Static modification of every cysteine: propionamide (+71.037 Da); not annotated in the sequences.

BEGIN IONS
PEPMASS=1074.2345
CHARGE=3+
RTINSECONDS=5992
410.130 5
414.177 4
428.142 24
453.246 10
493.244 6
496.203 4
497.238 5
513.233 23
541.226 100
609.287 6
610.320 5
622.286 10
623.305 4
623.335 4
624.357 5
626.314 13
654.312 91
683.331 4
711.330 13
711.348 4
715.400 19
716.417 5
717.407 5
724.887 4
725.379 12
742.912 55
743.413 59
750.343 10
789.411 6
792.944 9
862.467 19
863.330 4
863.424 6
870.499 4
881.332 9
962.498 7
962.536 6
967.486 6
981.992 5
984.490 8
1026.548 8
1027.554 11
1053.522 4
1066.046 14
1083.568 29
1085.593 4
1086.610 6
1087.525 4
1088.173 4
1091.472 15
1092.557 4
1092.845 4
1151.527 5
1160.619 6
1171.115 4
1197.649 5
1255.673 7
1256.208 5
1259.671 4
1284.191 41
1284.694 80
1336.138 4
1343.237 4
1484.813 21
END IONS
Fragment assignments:
b4-H2O 410.130
b4 428.142
int. PQVQ 453.246
a5 513.233
b5 541.226
a6 626.314
b6 654.312
a7 683.331
b7 711.330
y7 715.400
y14 2+ 742.912
y14 2+ iso1 743.413
y8 862.467
y20-NH3 2+ 1027.554
y11 1160.619
y25 2+ 1255.673
y26 2+ 1284.191
y26 2+ iso1 1284.694
y14 1484.813
First choice: [-17.0265]-QDSNLIGPEGGVLSSTVVPQVQAVFPEGALTK (confidence 90%)
Modifications: cyclisation to pyroglutamate on the N-terminus
Molecular formula: C143H230N36O48
Bonds covered: 8 of 31
Source protein: Ankyrin-2 (ANK2, Q01484)
Likely co-fragmented peptide: MYPTDDSAPLPAGTLDQPLFEVIQEAM[+15.9949]QK/3 at m/z 1074.52, with y4 493.244, y5 622.286, y6 750.343, y7 863.424, b8 881.332, y8 962.498, b10 1091.472

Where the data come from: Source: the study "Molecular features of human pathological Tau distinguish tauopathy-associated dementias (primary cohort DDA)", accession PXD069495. The sample material stems from Homo sapiens. The sample: material: cerebral cortex; clinical group: Alzheimer disease; extract: sarkosyl-insoluble fraction. enzyme=trypsin. Acquired on timsTOF Pro.